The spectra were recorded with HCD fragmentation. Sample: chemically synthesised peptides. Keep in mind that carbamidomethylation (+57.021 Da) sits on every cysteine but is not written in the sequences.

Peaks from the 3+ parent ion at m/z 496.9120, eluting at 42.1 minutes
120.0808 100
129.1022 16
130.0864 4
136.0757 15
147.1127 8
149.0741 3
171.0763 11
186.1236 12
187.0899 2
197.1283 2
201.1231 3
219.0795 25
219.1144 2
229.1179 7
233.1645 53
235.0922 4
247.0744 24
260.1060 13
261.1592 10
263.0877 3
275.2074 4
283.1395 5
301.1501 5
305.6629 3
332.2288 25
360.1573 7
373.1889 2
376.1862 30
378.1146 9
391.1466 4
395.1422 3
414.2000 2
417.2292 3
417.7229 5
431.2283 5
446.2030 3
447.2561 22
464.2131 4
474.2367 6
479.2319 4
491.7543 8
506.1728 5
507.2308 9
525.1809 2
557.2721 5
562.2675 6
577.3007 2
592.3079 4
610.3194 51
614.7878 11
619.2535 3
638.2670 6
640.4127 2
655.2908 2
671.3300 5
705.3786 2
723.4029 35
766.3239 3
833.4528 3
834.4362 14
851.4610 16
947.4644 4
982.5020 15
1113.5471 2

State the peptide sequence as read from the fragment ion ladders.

In neutral form, the 3+ precursor at m/z 496.9120 has a mass of 1487.714 Da.

We read the y series from the C-terminus, starting from water plus a proton (19.018):
y1 147.1127: +128.0949 = K
y2 275.2074: +128.0947 = K
y3 332.2288: +57.0214 = G
y4 447.2561: +115.0273 = D
y5 610.3194: +163.0633 = Y
y6 723.4029: +113.0835 = L/I
y7 851.4610: +128.0581 = Q
y8 982.5020: +131.0410 = M
y9 1113.5471: +131.0451 = M
From the last y ion up to MH+: 375.17 = an unassigned stretch

The b ions, taken from the N-terminus, build up from a proton (1.007):
b2 261.1592: +260.1519 = a gap, perhaps F + L/I
b3 376.1862: +115.0270 = D
b4 507.2308: +131.0446 = M
b5 638.2670: +131.0362 = M
b6 766.3239: +128.0569 = Q

From these steps alone: {260.1519}DMMQLYDGKK. Any L could be I.

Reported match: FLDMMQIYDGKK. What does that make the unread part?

260.1519: FL, 260.152 by calculation
Its calculated mass is 1487.715 Da, and the precursor gives 1487.714.

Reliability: confident
Peaks accounted for: 120.08 -> imm F, 129.10 -> y1-18, 130.09 -> y1-17, 136.08 -> imm Y, 147.11 -> y1, 186.12 -> internal GK, 201.12 -> internal LD-28, 219.08 -> internal DM-28, 229.12 -> internal LD, 233.16 -> a2, 235.09 -> internal MM-28, 247.07 -> internal DM, 260.11 -> internal MQ, 261.16 -> b2, 263.09 -> internal MM, 275.21 -> y2, 301.15 -> internal DGK, 305.66 -> y5(2+), 332.23 -> y3, 360.16 -> internal LDM, 373.19 -> internal MQI, 376.19 -> b3, 378.11 -> internal DMM, 391.15 -> internal MMQ, 417.23 -> y7-18(2+), 417.72 -> y7-17(2+), 447.26 -> y4, 464.21 -> internal YDGK, 479.23 -> a4, 491.75 -> y8(2+), 506.17 -> internal DMMQ, 507.23 -> b4, 557.27 -> y9(2+), 592.31 -> y5-18, 610.32 -> y5, 614.79 -> y10(2+), 638.27 -> b5, 671.33 -> y11(2+), 723.40 -> y6, 766.32 -> b6, 833.45 -> y7-18, 834.44 -> y7-17, 851.46 -> y7, 982.50 -> y8, 1113.55 -> y9